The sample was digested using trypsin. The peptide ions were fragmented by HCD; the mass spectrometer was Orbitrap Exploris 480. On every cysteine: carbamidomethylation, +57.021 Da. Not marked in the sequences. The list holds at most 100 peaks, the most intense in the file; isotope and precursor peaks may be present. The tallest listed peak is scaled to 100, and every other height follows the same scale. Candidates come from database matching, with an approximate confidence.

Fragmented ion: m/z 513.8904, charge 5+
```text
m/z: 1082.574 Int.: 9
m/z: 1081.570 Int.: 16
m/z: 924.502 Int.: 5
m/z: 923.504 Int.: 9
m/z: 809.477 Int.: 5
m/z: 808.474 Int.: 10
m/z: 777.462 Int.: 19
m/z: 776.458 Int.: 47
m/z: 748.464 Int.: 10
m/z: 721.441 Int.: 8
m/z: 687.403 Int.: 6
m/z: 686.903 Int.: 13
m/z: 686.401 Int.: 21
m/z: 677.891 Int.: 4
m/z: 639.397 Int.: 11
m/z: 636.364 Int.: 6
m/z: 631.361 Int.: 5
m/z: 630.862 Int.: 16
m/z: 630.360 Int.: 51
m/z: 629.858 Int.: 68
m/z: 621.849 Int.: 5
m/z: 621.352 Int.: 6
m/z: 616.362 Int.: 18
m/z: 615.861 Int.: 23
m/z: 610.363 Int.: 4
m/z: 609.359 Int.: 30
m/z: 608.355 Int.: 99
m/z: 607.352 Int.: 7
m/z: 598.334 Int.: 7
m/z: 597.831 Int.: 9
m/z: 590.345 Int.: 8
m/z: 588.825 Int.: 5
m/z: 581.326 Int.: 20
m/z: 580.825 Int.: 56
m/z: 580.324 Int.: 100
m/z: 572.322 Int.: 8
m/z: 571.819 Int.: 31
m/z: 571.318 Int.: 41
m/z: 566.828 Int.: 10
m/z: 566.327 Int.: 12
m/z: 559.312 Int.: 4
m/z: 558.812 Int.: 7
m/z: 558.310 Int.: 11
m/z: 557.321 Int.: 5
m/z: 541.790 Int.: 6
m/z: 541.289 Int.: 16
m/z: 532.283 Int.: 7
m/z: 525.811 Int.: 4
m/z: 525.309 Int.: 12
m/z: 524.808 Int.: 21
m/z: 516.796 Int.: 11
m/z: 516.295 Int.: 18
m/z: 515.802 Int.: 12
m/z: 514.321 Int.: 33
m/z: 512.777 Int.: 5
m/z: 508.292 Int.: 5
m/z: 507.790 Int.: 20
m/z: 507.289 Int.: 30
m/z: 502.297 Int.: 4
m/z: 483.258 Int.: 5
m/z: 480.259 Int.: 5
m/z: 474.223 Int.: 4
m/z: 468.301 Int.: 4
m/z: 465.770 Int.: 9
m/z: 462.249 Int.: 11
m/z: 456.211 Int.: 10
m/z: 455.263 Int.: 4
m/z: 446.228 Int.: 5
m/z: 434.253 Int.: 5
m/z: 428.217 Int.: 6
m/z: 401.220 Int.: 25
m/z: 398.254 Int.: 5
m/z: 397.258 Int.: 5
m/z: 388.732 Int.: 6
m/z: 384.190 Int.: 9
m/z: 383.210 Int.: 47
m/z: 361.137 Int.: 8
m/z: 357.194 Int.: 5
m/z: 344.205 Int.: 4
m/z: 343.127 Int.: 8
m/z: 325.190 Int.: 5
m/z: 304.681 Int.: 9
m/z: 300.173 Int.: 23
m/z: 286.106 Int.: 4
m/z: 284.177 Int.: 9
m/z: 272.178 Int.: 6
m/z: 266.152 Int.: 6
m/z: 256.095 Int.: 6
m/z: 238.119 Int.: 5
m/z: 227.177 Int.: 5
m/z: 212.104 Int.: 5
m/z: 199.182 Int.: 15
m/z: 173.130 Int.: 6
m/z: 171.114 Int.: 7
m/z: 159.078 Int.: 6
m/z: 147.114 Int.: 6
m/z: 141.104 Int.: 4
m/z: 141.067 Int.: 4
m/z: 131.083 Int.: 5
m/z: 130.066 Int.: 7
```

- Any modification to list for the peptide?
  Modifications to report: none.

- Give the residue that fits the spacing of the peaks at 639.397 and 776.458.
  The spacing comes out at 137.061. That corresponds to histidine (H), residue mass 137.059.

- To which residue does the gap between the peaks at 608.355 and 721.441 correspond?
  The spacing comes out at 113.086. That corresponds to leucine or isoleucine (L/I), residue mass 113.084.

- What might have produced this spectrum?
  RGLAIQHPGTQVLIGTDSIPNLHK
Estimated confidence: firm

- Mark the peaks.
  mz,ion
580.324,b11^2
608.355,y5
629.858,b12^2
580.825,b11^2 isotope
630.360,b12^2 isotope
776.458,b7
571.318,b11-H2O^2
571.819,b11-H2O^2 isotope
507.289,b10-H2O^2
609.359,y5 isotope
686.401,b13^2
581.326,b11^2 2nd isotope
507.790,b10-H2O^2 isotope
777.462,b7 isotope
516.295,b10^2
630.862,b12^2 2nd isotope
541.289,y10^2
1081.570,y10
199.182,internal-LI-CO
686.903,b13^2 isotope
516.796,b10^2 isotope
639.397,b6
462.249,y8^2
748.464,a7
808.474,y7
923.504,y8
384.190,internal-PGTQ
465.770,b9^2
597.831,y11^2
1082.574,y10 isotope
284.177,y2
304.681,y5^2
721.441,y6
572.322,b11-H2O^2 2nd isotope
361.137,internal-GTDS
532.283,y10-H2O^2
171.114,internal-GL
598.334,y11^2 isotope
388.732,b7^2
159.078,internal-GT
541.790,y10^2 isotope
147.114,y1
687.403,b13^2 2nd isotope
809.477,y7 isotope
924.502,y8 isotope
227.177,internal-LI
131.083,internal-GT-CO
483.258,internal-PGTQV
588.825,y11-H2O^2
325.190,internal-IPN
212.104,internal-PN
508.292,b10-H2O^2 2nd isotope
398.254,b4
631.361,b12^2 3rd isotope
397.258,y3
677.891,b13-NH3^2
610.363,y5 2nd isotope
141.067,internal-GT-H2O

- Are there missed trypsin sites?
  1 skipped, after R1.

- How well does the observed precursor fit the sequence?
  We calculate m/z 513.8910, so the error is -1.2 ppm.

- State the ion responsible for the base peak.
  The ion at m/z 580.324 is b11^2, corresponding to the first 11 residues (RGLAIQHPGTQ), charge 2+.